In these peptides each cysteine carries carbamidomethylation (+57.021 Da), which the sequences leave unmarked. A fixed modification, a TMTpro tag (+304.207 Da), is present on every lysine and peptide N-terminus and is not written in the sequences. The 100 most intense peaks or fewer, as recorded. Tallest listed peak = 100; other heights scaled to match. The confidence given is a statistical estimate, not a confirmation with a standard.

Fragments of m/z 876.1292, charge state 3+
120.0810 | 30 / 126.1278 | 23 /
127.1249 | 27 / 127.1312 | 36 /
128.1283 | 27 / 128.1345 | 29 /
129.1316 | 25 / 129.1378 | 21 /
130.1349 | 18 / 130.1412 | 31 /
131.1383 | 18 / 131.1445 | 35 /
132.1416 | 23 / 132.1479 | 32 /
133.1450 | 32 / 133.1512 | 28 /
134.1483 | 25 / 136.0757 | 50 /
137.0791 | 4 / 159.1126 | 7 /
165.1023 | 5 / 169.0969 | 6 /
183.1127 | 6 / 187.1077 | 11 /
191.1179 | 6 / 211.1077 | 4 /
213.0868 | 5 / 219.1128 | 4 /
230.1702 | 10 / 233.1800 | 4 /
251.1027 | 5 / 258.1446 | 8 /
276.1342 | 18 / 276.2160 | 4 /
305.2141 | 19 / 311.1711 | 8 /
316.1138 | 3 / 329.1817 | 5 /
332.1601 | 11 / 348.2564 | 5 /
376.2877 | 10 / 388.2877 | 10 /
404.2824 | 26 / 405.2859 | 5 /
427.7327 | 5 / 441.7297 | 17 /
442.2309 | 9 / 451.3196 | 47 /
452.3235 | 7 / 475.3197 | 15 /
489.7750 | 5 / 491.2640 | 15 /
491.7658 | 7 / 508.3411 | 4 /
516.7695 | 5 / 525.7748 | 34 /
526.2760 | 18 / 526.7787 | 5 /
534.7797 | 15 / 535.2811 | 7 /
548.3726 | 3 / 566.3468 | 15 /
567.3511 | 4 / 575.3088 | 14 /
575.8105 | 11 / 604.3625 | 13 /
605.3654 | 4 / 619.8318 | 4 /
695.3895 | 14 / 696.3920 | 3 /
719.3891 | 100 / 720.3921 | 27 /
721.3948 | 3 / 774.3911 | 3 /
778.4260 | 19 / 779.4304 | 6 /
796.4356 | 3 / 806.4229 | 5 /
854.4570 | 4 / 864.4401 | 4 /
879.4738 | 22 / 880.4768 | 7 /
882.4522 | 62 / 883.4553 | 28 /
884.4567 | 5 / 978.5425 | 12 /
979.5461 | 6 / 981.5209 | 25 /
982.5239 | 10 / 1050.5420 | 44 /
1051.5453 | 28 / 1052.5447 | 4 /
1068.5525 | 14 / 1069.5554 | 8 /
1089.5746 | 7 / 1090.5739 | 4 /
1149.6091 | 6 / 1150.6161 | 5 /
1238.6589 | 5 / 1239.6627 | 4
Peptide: VAEDYVSVAAFQVM(ox)TEDK
Match confidence: very likely, 90%
Share of listed intensity explained: 82% | Protein: Ras-related protein Rab-24 (Rab24, A6KAU5) | Protein's organism: Rattus norvegicus | Measured neutral mass: 2625.366 Da | Order not fixed by the main ion series: V8-A9, A10-M14
Assignments: 451.3196: y1, 566.3468: y2, 695.3895: y3, 796.4356: y4, 404.2824: b1, 475.3197: b2, 604.3625: b3, 719.3891: b4, 882.4522: b5, 981.5209: b6, 1068.5525: b7, 1238.6589: b9, 778.4260: y4-H2O, 879.4738: y5-CH4SO, 978.5425: y6-CH4SO, 864.4401: b5-H2O, 1050.5420: b7-H2O, 1149.6091: b8-H2O, 376.2877: a1, 854.4570: a5, 159.1126: internal-VS-CO, 169.0969: internal-VS-H2O, 187.1077: internal-VS, 191.1179: internal-AF-CO, 219.1128: internal-AF, 258.1446: internal-SVA, 276.1342: internal-FQ, 316.1138: internal-AED, 329.1817: internal-SVAA, 120.0810: imm. F, 136.0757: imm. Y, 305.2141: cleaved tag, 126.1278: reporter, 127.1249: reporter, 127.1312: reporter, 128.1283: reporter, 128.1345: reporter, 129.1316: reporter, 129.1378: reporter, 130.1349: reporter, 130.1412: reporter, 131.1383: reporter, 131.1445: reporter, 132.1416: reporter, 132.1479: reporter, 133.1450: reporter, 133.1512: reporter, 134.1483: reporter, 137.0791: imm. Y iso1, 405.2859: b1 iso1, 452.3235: y1 iso1, 567.3511: y2 iso1, 605.3654: b3 iso1, 696.3920: y3 iso1, 720.3921: b4 iso1, 721.3948: b4 iso2, 779.4304: y4-H2O iso1, 880.4768: y5-CH4SO iso1, 883.4553: b5 iso1, 884.4567: b5 iso2, 979.5461: y6-CH4SO iso1, 982.5239: b6 iso1, 1051.5453: b7-H2O iso1, 1052.5447: b7-H2O iso2, 1069.5554: b7 iso1, 1150.6161: b8-H2O iso1, 1239.6627: b9 iso1

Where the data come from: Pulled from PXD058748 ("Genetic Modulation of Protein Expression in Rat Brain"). The sample is from Rattus norvegicus. The peptides come from proteins digested with trypsin. The instrument in this experiment was Orbitrap Fusion; ions were fragmented by HCD.